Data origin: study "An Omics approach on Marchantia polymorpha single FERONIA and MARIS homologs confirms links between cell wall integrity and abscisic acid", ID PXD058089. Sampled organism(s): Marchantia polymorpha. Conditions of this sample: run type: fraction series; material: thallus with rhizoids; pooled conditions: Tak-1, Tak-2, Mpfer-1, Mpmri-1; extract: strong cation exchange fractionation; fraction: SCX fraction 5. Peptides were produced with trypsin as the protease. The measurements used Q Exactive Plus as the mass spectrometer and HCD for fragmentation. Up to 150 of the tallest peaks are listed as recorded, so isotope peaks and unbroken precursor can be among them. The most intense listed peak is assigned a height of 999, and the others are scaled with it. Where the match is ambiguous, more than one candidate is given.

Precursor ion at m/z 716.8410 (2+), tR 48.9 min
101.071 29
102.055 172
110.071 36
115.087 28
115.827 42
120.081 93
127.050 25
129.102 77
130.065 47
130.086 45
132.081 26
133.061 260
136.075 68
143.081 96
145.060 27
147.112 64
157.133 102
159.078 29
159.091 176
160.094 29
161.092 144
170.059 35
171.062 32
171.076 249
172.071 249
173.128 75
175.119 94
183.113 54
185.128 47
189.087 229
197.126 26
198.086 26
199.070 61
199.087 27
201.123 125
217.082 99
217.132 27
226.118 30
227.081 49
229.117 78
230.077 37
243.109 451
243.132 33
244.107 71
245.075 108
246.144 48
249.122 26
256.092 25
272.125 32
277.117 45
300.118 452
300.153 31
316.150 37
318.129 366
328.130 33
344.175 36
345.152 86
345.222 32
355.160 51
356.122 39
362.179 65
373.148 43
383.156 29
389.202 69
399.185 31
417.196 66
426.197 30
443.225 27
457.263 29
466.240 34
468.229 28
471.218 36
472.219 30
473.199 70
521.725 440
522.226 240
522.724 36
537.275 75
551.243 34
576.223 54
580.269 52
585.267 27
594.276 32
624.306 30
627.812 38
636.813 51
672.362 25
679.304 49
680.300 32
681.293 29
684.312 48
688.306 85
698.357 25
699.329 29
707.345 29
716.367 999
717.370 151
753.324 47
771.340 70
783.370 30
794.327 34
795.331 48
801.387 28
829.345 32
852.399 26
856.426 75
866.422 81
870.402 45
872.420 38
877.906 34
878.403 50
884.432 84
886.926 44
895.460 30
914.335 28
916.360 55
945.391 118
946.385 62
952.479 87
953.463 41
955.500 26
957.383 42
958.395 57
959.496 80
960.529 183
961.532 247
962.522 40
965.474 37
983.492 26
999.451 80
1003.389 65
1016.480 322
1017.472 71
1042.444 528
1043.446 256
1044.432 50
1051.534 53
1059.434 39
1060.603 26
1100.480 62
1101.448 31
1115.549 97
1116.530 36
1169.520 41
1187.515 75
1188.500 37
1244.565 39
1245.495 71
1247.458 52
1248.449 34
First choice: TSEVGSALHAM(ox)SIN
Conf.: 99%
Theoretical neutral mass: 1431.6664 Da
Mass error: +0.7 ppm
Bond coverage: 10 of 13
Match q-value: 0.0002
From protein: phosphomevalonate kinase (AXG93_2255s1020, A0A176W6W8)
Residues: 515-528
Precursor neutral mass: 1431.667 Da
Identified fragments:
immonium E: 102.055
immonium H: 110.071
y1: 133.061
a2: 161.092
b2-H2O: 171.076
b2: 189.087
y2-NH3: 229.117
y2: 246.144
b3-H2O: 300.118
y3-NH3: 316.150
b3: 318.129
a4: 389.202
b4-H2O: 399.185
b4: 417.196
b10-H2O++: 468.229
y5: 551.243
b12-H2O++: 585.267
b12++: 594.276
y6-CH4SO: 624.306
y6: 688.306
y7: 801.387
y8: 872.420
y9-CH4SO: 895.460
y10-CH4SO: 952.479
b10: 953.463
y10-NH3: 999.451
y10: 1016.480
y11: 1115.549
b12-H2O: 1169.520